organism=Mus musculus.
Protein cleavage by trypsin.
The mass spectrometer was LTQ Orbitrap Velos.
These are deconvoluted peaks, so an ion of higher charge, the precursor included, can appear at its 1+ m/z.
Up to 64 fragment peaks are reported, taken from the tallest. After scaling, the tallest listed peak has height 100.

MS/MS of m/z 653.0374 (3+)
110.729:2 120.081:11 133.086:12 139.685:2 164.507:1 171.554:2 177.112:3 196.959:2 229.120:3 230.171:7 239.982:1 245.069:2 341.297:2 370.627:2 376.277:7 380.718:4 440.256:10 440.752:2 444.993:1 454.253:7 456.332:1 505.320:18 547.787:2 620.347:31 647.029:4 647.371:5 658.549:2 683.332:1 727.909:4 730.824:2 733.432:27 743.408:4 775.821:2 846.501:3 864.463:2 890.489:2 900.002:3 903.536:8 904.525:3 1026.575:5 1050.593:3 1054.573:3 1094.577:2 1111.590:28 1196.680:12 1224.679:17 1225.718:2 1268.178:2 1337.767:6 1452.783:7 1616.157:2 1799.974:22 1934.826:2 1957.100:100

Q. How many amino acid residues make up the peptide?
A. Residues: 12.

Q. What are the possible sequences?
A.
1. [TMT6plex]-RPYNFFGILDEK[TMT6plex] (secure, 99%)

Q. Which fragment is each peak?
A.
376.277	y1+
505.320	y2+
620.347	y3+
733.432	y4+
903.536	y6+
1050.593	y7+
380.718	b4++
454.253	b5++
1054.573	b6+
1111.590	b7+
1224.679	b8+
1337.767	b9+
1452.783	b10+
743.408	b4-NH3+
1094.577	b7-NH3+
547.787	b7-NH3++
1026.575	a6+
1196.680	a8+
647.029	prec-H2O+++
647.371	prec-NH3+++
1957.100	prec+
229.120	LD internal
120.081	imm(F)
230.171	tag ion

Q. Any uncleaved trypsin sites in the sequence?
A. Zero missed sites.

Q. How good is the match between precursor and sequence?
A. The calculated m/z equals 653.0364; accordingly, the error equals +1.5 ppm.

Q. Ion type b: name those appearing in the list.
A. b4, b5, b6, b7, b8, b9 and b10.

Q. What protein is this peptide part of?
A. Transmembrane protein 62 (Tmem62, Q8BXJ9), residues 196 to 207.